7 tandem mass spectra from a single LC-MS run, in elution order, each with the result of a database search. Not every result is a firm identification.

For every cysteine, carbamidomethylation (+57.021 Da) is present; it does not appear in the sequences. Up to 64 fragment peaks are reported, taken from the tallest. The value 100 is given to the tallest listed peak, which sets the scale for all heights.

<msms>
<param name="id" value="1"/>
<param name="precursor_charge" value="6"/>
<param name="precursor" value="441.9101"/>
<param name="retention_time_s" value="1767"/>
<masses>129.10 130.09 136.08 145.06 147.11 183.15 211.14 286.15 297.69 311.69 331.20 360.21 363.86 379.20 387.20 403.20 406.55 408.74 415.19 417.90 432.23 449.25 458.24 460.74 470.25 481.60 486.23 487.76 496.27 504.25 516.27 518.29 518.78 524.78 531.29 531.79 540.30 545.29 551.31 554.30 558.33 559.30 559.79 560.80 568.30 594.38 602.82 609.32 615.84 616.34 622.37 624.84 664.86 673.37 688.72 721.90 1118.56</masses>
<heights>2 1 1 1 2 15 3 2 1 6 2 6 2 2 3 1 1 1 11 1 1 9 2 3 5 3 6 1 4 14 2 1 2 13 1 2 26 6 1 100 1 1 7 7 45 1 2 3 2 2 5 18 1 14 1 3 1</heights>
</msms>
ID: REEAPSLRPAPPPISGGGYRARP[Oxidation]AK
Probability: 0.70
Labelled peaks: y1-H2O at 129.10; y1-NH3 at 130.09; imm(Y) at 136.08; int. SG at 145.06; y1 at 147.11; int. PI-CO at 183.15; int. PI at 211.14; b2 at 286.15; y3 at 331.20; y11+++ at 379.20; a3 at 387.20; b3 at 415.19; y13+++ at 449.25; a4 at 458.24; b8++ at 470.25; y14+++ at 481.60; b4 at 486.23; y9-NH3++ at 487.76; y9++ at 496.27; y10-NH3++ at 516.27; b9++ at 518.78; y10++ at 524.78; b10-H2O++ at 545.29; b10++ at 554.30; y5 at 558.33; y11-H2O++ at 559.30; y11-NH3++ at 559.79; y11++ at 568.30; b11++ at 602.82; y12-H2O++ at 615.84; y12-NH3++ at 616.34; int. PSLRPA at 622.37; y12++ at 624.84; y13-NH3++ at 664.86; y13++ at 673.37; y20+++ at 688.72; y14++ at 721.90; y11-NH3 at 1118.56

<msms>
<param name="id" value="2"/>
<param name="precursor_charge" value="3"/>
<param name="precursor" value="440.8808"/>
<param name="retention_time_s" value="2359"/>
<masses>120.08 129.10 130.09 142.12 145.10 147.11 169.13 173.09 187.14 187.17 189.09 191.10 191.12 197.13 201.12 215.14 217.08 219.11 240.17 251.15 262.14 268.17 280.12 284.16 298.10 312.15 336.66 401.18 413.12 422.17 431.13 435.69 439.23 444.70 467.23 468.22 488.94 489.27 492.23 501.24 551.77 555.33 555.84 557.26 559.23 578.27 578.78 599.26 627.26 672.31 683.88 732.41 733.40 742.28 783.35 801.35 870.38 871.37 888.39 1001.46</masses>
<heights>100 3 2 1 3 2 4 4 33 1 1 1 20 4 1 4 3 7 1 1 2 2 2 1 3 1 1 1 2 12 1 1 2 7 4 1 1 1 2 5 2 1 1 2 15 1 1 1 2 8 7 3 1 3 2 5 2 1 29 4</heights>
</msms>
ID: FATLSELHCDK
Probability: 0.99
Modified residues: only the fixed ones
From protein: Hemoglobin subunit beta (HBB, P68871)
Species: Homo sapiens
Labelled peaks: imm(F) at 120.08; y1-H2O at 129.10; y1-NH3 at 130.09; int. AT-CO at 145.10; y1 at 147.11; int. AT at 173.09; int. TL-CO at 187.14; int. SE-CO at 189.09; a2 at 191.12; int. TL-H2O at 197.13; int. LS at 201.12; int. TL at 215.14; int. SE at 217.08; b2 at 219.11; int. LH at 251.15; y2 at 262.14; y4++ at 280.12; int. HC at 298.10; y5++ at 336.66; y6++ at 401.18; int. HCD at 413.12; y3 at 422.17; y7-H2O++ at 435.69; y7++ at 444.70; int. SELH at 467.23; y8-H2O++ at 492.23; y8++ at 501.24; y9++ at 551.77; y4 at 559.23; y10-H2O++ at 578.27; y10-H2O++ isotope at 578.78; y5 at 672.31; y6-H2O at 783.35; y6 at 801.35; y7-H2O at 870.38; y7-NH3 at 871.37; y7 at 888.39; y8 at 1001.46

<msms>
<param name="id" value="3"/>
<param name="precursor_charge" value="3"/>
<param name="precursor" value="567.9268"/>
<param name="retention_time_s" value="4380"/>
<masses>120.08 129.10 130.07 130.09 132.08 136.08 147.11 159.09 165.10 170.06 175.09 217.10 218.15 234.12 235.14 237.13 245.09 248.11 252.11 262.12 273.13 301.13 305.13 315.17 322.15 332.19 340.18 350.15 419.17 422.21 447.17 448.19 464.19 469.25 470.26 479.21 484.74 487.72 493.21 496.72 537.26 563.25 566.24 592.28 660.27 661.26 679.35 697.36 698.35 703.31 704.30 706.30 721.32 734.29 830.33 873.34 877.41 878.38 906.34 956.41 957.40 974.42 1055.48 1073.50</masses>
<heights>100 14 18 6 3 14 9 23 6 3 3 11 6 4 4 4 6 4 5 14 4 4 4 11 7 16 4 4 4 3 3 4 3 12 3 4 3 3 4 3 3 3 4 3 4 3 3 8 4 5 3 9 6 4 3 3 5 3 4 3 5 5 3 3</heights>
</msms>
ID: FNWYVDGVEVHNAK plus an aluminium ion in place of three protons (+23.958 Da), site not determined
Probability: 0.90
Labelled peaks: imm(F) at 120.08; y1-H2O at 129.10; y1-NH3 at 130.09; imm(Y) at 136.08; y1 at 147.11; imm(W) at 159.09; y2 at 218.15; a2 at 234.12; int. VH at 237.13; b2-NH3 at 245.09; int. HN at 252.11; b2 at 262.12; int. NW-CO at 273.13; int. NW at 301.13; y3-NH3 at 315.17; int. WY-CO at 322.15; y3 at 332.19; int. WY at 350.15; int. VHNA at 422.21; b3 at 448.19; int. NWY at 464.19; y4 at 469.25; y9-H2O++ at 487.72; y9++ at 496.72; y10-H2O++ at 537.26; y6-H2O at 703.31; y6 at 721.32; y8 at 877.41; y9-H2O at 974.42; y10-H2O at 1073.50

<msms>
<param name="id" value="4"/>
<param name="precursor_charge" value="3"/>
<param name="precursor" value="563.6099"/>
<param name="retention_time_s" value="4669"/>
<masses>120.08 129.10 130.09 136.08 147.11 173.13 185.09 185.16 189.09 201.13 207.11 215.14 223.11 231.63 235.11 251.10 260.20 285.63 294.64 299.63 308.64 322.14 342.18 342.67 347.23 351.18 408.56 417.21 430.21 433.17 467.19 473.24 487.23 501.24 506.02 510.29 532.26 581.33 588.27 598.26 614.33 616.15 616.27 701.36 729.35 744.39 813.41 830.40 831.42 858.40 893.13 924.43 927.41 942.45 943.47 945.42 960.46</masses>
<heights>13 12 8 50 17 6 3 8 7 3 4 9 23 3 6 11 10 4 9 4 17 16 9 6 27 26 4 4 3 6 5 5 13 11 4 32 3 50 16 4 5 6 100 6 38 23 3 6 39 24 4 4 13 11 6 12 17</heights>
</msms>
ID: DTRNELESYAYSLK
Probability: 0.99
Modified residues: none
From protein: Endoplasmic reticulum chaperone BiP (HSPA5, P11021)
Species: Homo sapiens
Labelled peaks: y1-H2O at 129.10; y1-NH3 at 130.09; imm(Y) at 136.08; y1 at 147.11; a2 at 189.09; int. SY-CO at 223.11; b4-H2O++ at 235.11; int. SY at 251.10; y2 at 260.20; b5-H2O++ at 299.63; b5++ at 308.64; int. SYA at 322.14; y3 at 347.23; b4 at 487.23; int. TRNE at 501.24; y4 at 510.29; y5 at 581.33; a5 at 588.27; b5-H2O at 598.26; b5 at 616.27; b6 at 729.35; y6 at 744.39; y7-H2O at 813.41; a7 at 830.40; y7 at 831.42; b7 at 858.40; b8-H2O at 927.41; y8-H2O at 942.45; b8 at 945.42; y8 at 960.46

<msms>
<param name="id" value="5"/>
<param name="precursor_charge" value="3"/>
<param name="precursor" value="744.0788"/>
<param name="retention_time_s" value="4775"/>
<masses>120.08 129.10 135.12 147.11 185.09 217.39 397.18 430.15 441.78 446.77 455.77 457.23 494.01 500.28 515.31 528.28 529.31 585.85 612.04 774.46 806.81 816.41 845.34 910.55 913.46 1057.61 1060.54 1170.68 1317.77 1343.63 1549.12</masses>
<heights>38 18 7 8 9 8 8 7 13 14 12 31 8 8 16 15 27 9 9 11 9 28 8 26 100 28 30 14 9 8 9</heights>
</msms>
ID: VKGTVAAPSVFIFPPSDEQLK
Probability: 0.90
Modified residues: none
From protein: Immunoglobulin kappa light chain (P0DOX7)
Species: Homo sapiens
Labelled peaks: imm(F) at 120.08; y1-H2O at 129.10; y1 at 147.11; int. PS at 185.09; b10-H2O++ at 446.77; b10++ at 455.77; y8++ at 457.23; b11++ at 529.31; b12++ at 585.85; y7 at 816.41; b10 at 910.55; y8 at 913.46; b11 at 1057.61; y9 at 1060.54; b12 at 1170.68; b13 at 1317.77

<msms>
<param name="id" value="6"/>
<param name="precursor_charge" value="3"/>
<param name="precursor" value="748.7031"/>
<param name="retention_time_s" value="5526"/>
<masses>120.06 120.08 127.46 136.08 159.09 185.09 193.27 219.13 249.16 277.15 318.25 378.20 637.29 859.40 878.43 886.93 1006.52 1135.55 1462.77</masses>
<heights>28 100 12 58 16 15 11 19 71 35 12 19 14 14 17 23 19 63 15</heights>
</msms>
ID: YLTWASRQEPSQGTTTFAVT
Probability: 0.90
Modified residues: none
From protein: Immunoglobulin heavy constant alpha 1 (IGHA1, P01876)
Species: Homo sapiens
Labelled peaks: y1 at 120.06; imm(F) at 120.08; imm(Y) at 136.08; imm(W) at 159.09; int. PS at 185.09; y2 at 219.13; a2 at 249.16; b2 at 277.15; b3 at 378.20; b8 at 1006.52; b9 at 1135.55

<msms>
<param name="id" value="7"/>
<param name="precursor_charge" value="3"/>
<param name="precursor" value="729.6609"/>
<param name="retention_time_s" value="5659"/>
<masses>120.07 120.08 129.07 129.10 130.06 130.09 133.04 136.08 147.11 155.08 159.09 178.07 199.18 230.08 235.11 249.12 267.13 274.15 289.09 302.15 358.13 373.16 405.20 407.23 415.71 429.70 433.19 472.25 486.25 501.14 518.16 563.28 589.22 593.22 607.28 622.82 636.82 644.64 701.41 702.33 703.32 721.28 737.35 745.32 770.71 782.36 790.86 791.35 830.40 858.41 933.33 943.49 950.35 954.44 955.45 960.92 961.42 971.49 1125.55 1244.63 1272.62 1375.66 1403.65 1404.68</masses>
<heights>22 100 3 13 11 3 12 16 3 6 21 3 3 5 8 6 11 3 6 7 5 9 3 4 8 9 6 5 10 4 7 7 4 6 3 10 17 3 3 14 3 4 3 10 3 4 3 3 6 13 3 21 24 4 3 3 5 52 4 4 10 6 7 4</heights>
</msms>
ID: GSCFHRIIPGFMCQGGDFT
Probability: 0.99
Modified residues: only the fixed ones
Labelled peaks: y1 at 120.07; imm(F) at 120.08; imm(C(cam)) at 133.04; int. PG at 155.08; int. GGD at 230.08; y2-H2O at 249.12; y2 at 267.13; int. CQ at 289.09; int. PGF at 302.15; int. QGGD at 358.13; b6++ at 373.16; b7++ at 429.70; int. PGFM at 433.19; b8++ at 486.25; b10++ at 563.28; b5 at 589.22; int. PGFMC at 593.22; b11++ at 636.82; b12++ at 702.33; int. PGFMCQ at 721.28; b6 at 745.32; b13++ at 782.36; y14-H2O++ at 790.86; y14-NH3++ at 791.35; a7 at 830.40; b7 at 858.41; a8 at 943.49; b17++ at 960.92; b17++ isotope at 961.42; b8 at 971.49; b10 at 1125.55; a11 at 1244.63; b11 at 1272.62; b12 at 1403.65

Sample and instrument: Source species: Homo sapiens. The study compares the secreted proteome of human bone marrow mesenchymal stromal cells with that of leukocyte- and platelet-rich fibrin, an established growth-factor therapy, in the context of wound healing and regeneration. Conditioned media from three donors per group were analysed by label-free quantitative proteomics, with an additional pooled sample per group. The sample: material: L-PRF conditioned medium; extract: conditioned medium, 3 kDa ultrafiltration. Peptides were generated by digestion with trypsin. Fragmentation by HCD; spectra measured on LTQ Orbitrap Elite.